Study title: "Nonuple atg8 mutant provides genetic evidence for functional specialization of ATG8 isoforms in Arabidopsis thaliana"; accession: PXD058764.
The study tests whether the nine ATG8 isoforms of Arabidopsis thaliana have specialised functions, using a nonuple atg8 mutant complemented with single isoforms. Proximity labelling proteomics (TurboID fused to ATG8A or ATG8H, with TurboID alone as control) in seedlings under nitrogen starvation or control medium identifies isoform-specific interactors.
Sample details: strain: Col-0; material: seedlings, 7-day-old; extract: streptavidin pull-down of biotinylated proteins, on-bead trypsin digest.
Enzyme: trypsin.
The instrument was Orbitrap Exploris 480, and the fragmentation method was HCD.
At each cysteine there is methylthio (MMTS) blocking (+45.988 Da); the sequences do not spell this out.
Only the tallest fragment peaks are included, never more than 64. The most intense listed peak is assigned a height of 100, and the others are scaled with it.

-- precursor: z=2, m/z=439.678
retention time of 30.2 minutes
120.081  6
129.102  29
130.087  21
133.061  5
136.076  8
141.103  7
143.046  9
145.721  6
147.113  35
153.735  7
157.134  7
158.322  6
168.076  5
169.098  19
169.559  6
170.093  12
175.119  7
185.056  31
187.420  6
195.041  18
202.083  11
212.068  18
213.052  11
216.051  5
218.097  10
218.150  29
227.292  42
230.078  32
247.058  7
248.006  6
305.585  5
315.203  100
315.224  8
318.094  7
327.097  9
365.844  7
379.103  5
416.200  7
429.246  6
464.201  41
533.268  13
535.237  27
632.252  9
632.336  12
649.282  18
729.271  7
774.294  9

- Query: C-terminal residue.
  K, lysine.

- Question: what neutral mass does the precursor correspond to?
  M = (m/z − 1.00728) × 2 = 877.341 Da.

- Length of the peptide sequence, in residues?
  8 residues.

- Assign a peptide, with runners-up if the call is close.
  1. DNNACPAK (confident)

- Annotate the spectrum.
  y1-H2O = 129.102; y1-NH3 = 130.087; int(PA-CO) = 141.103; y1 = 147.113; int(PA) = 169.098; a2 = 202.083; b2-H2O = 212.068; b2-NH3 = 213.052; y2 = 218.150; b2 = 230.078; int(CP) = 247.058; y3 = 315.203; int(ACP) = 318.094; b3-NH3 = 327.097; y4 = 464.201; y5 = 535.237; y6-NH3 = 632.252; y6 = 649.282